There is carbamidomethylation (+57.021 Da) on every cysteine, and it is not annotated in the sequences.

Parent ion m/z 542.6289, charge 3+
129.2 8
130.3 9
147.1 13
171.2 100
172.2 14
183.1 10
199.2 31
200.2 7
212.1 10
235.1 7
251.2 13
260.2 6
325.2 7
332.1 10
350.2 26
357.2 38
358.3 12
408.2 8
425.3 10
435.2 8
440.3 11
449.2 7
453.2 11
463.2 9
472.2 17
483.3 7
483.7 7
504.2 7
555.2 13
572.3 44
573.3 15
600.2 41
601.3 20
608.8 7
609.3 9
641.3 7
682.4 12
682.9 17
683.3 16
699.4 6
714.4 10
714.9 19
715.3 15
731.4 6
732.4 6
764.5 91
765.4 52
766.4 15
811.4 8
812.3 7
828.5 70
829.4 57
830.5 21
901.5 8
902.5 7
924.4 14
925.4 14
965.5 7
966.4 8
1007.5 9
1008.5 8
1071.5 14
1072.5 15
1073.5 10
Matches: {"VVFSDLHPNIM[+15.9949]PLK": 0.99}
Chemical formula: C75H120N18O20S
Monoisotopic mass: 1624.8647 Da
Explained intensity: 29%
Backbone bonds with an ion: 8 of 13
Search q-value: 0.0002
Taxon: Trichodesmium erythraeum
Neutral mass: 1624.865 Da
Ions assigned:
147.1	y1
260.2	y2
357.2	y3
504.2	y4
731.4	y6
828.5	y7
965.5	y8
483.3	y8²⁺
714.9	y12²⁺
199.2	b2
129.2	y1-H2O
171.2	a2
358.3	y3 iso1

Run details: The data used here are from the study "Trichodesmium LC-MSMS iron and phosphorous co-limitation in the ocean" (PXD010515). The origin of the sample is Trichodesmium erythraeum IMS101. Recorded for this sample: strain: IMS101. Cleavage enzyme: trypsin. Instrument: Orbitrap Fusion. Fragment tolerance: 0.5 m/z.